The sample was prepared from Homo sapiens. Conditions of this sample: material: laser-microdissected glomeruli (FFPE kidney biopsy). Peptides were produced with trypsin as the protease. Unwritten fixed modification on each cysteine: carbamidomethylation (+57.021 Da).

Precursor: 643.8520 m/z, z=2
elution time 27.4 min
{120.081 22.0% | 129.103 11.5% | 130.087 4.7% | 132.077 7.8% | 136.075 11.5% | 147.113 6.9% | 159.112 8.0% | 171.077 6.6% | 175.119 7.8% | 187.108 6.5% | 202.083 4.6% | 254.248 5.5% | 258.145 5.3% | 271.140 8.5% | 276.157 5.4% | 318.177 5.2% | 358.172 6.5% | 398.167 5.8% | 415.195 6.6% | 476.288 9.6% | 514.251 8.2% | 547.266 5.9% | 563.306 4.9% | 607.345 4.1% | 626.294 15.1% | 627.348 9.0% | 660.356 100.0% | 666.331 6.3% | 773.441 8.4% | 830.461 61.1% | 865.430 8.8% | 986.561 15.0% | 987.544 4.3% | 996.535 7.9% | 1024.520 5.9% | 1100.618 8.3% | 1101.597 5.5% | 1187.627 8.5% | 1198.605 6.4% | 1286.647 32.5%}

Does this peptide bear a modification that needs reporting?
Yes. Present: formylation on K4.

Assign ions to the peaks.
129.103 [y1-H2O], 130.087 [y1-NH3], 147.113 [y1], 159.112 [a2], 187.108 [b2], 202.083 [int(SN)], 258.145 [y2-H2O], 271.140 [int(NK[Formyl])], 276.157 [y2], 358.172 [int(SNK[Formyl])], 415.195 [int(SNK[Formyl]G)], 514.251 [int(PSSIE)], 563.306 [y5], 627.348 [b6], 660.356 [y6], 773.441 [y7], 830.461 [y8], 986.561 [y9], 1187.627 [y11]

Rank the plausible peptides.
1) VSNK[Formyl]GLPSSIEK [90%]

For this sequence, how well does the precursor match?
By calculation the m/z is 643.8512, which means an error of +1.3 ppm.

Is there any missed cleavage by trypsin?
No missed cleavages.

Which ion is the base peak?
Ion: y6. m/z: 660.356. Corresponds to the last 6 residues (PSSIEK), charge 1+.